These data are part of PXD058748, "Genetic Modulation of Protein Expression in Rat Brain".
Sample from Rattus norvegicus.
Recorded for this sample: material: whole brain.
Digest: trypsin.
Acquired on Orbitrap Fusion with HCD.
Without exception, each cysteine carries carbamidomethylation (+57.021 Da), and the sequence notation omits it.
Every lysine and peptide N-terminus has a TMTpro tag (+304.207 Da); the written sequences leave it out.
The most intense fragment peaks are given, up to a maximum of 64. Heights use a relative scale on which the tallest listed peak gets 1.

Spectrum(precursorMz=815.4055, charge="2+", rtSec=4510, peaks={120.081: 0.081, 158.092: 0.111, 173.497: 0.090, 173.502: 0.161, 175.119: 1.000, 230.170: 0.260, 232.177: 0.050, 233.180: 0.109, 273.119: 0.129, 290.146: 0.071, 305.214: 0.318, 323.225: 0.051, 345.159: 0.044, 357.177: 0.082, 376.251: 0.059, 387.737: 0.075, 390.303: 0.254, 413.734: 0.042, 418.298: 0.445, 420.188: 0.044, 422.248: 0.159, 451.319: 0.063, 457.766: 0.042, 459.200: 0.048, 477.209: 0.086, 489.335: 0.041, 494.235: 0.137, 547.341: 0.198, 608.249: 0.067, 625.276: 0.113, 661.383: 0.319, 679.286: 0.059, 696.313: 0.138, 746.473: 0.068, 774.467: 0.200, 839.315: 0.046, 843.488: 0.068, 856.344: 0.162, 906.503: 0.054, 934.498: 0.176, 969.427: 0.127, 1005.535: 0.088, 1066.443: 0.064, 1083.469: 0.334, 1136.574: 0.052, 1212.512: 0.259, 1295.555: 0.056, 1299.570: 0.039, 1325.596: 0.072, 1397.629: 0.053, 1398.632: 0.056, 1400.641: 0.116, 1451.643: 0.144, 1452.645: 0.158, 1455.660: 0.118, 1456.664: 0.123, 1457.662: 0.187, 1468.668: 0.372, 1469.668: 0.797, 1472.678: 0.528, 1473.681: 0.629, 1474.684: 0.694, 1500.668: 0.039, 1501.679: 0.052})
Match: IENLCAMGFDR
Assignment confidence: 99%
Modifications: only the fixed ones; Monoisotopic mass: 1628.7975 Da; Precursor mass error: -0.7 ppm; Backbone bonds with an ion: 9 of 10; Precursor neutral mass: 1628.796 Da; Residues whose order the peaks leave open: G8-F9
Annotation: y1 (175.12), y2 (290.15), y4 (494.24), y5 (625.28), y6 (696.31), y7 (856.34), y8 (969.43), y9 (1083.47), y10 (1212.51), b1 (418.30), b2 (547.34), b3 (661.38), b4 (774.47), b5 (934.50), b6 (1005.54), b7 (1136.57), y1-NH3 (158.09), y2-NH3 (273.12), y3-NH3 (420.19), y4-NH3 (477.21), y5-NH3 (608.25), y6-NH3 (679.29), y7-NH3 (839.32), y9-NH3 (1066.44), a1 (390.30), a4 (746.47), a5 (906.50), int. LCA (345.16), int. ENL (357.18), int. NLCA (459.20), immonium F (120.08), whole tag (305.21)